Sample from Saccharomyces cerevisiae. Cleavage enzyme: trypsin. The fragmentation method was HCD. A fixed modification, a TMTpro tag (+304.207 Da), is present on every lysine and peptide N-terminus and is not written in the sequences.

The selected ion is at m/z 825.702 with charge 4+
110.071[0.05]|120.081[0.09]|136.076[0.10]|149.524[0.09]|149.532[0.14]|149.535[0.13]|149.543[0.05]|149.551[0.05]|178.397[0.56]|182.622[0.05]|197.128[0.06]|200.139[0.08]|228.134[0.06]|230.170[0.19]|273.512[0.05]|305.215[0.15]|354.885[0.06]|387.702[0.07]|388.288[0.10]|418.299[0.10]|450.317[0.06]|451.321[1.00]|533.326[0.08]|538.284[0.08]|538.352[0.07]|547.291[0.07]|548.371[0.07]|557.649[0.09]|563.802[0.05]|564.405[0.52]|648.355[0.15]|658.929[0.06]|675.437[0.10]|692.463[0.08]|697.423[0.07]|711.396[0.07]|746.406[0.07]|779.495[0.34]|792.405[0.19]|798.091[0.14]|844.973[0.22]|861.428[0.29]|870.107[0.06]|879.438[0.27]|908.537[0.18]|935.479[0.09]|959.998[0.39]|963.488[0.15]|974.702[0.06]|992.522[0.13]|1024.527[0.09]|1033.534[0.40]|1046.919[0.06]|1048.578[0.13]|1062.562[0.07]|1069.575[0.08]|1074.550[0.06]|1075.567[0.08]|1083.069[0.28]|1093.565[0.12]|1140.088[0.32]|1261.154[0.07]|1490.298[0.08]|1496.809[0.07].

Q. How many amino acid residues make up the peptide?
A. The peptide has 21 residues.

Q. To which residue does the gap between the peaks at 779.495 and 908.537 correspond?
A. The step is 129.042; glutamate (E) has residue mass 129.043 and matches it.

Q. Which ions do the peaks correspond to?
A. 451.321 y1 | 564.405 y2 | 692.463 y3 | 779.495 y4 | 908.537 y5 | 418.299 b1 | 533.326 b2 | 648.355 b3 | 792.405 b5 | 879.438 b6 | 992.522 b7 | 1093.565 b8 | 844.973 b10++ | 959.998 b12++ | 1033.534 b13++ | 1083.069 b14++ | 1140.088 b15++ | 1261.154 b17++ | 675.437 y3-NH3 | 861.428 b6-H2O | 1075.567 b8-H2O | 1024.527 b13-H2O++ | 1074.550 b14-NH3++ | 200.139 int. NL-CO | 228.134 int. NL | 697.423 int. TYK | 711.396 int. YKD | 120.081 imm. F | 136.076 imm. Y | 305.215 whole tag

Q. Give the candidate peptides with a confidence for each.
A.
- LDDSGSLTYKDDFVNLESQLK (near certain)